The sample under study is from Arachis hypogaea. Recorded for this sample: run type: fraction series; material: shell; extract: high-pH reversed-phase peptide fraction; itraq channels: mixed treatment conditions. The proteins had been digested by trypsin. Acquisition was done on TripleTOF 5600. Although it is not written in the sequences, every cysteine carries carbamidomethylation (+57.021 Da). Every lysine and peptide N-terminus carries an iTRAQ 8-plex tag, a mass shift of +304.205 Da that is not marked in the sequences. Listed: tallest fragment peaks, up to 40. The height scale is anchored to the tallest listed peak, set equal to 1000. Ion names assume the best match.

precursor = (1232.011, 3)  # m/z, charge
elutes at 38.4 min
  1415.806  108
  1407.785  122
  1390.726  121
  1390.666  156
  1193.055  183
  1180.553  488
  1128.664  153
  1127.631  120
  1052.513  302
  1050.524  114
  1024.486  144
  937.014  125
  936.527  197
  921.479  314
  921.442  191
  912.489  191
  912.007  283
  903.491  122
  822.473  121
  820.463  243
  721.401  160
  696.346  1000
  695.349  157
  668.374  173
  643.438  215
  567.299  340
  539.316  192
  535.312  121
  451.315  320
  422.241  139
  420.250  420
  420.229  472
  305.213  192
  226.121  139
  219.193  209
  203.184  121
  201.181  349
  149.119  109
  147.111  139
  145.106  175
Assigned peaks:
  451.315 y1
  822.473 y4
  936.527 y14^2
  420.229 b1
  567.299 b2
  696.346 b3
  921.479 b5
  1052.513 b6
  1180.553 b7
  1390.726 b9
  912.007 b10^2
  903.491 b10-NH3^2
  539.316 a2
  668.374 a3
  226.121 internal PQ
  422.241 internal PPVQ
  643.438 internal PLK
  695.349 internal PQMQPL
  305.213 cleaved tag
  937.014 y14^2 isotope
Rank 1: DFEPQMQPLKPPVQLGEVTEEELK
Match confidence: probable
Chemical formula: C145[13C]21H269N38[15N]3O50S | Monoisotopic mass: 3693.0103 Da | Matched intensity: 61% | Cleavages seen: 10 of 23 | Measured neutral mass: 3693.011 Da | Residues whose order the peaks leave open: P4-Q5, P8-L9, P11-E20, E21-L23